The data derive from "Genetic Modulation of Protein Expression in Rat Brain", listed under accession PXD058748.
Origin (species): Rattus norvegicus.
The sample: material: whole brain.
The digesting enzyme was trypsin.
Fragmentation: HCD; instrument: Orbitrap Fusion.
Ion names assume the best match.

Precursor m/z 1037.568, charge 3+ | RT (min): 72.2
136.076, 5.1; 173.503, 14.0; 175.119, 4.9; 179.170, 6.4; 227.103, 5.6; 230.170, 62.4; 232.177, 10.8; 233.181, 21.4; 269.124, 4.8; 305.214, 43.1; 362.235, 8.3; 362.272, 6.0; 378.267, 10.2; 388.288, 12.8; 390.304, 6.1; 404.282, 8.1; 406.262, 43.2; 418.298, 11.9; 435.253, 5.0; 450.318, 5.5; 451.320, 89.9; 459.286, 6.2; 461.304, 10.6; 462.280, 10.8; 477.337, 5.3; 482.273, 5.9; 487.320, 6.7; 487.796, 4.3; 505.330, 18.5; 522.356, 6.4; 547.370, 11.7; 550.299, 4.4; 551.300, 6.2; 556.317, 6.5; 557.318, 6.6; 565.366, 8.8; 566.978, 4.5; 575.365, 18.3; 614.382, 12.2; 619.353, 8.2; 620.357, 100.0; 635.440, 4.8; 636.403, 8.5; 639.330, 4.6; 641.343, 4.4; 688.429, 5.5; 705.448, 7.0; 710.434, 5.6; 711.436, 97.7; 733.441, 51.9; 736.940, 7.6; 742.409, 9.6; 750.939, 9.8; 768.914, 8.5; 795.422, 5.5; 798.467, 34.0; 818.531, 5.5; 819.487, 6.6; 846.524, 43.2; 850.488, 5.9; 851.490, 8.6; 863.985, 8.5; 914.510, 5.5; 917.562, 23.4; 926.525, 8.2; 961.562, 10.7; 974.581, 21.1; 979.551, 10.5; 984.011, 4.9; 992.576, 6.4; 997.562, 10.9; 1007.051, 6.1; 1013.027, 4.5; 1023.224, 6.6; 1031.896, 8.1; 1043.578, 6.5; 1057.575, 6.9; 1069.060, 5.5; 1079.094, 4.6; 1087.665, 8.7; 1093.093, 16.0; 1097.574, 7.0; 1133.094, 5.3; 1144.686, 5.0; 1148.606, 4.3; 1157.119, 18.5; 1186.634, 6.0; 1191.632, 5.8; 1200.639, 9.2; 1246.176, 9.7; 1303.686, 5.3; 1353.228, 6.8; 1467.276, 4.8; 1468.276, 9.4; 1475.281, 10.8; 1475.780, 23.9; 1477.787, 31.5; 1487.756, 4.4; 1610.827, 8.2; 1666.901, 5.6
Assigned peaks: 136.08 Y immonium; 227.10 int. PE; 305.21 cleaved tag; 378.27 a_1; 406.26 b_1; 451.32 y_1; 477.34 a_2; 487.32 b_2-H2O; 505.33 b_2; 614.38 y_2; 620.36 b_3; 705.45 a_4; 711.44 y_3; 733.44 b_4; 750.94 b_12^2+; 798.47 y_4; 818.53 a_5; 846.52 b_5; 863.99 b_14^2+; 914.51 b_15^2+; 917.56 b_6; 926.53 y_5; 974.58 b_7; 979.55 y_6-H2O; 984.01 y_15^2+; 997.56 y_6; 1007.05 b_17^2+; 1031.90 parent-NH3^3+; 1057.58 b_18^2+; 1069.06 y_17^2+; 1087.67 b_8; 1093.09 b_19^2+; 1097.57 y_18^2+; 1133.09 y_19^2+; 1144.69 b_9; 1148.61 b_20-NH3^2+; 1157.12 b_20^2+; 1191.63 b_21-H2O^2+; 1200.64 b_21^2+; 1246.18 y_21^2+; 1303.69 y_22^2+; 1353.23 y_23^2+; 1610.83 y_12
Candidate peptides:
* [TMTpro]-TVDLLAGLGAERPETANTAQSPYK[TMTpro] - 99%
Elemental formula: C124[13C]14H226N32[15N]4O44
Explained intensity: 61%
Bond coverage: 19 of 23
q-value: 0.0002
Observed mass: 3109.682 Da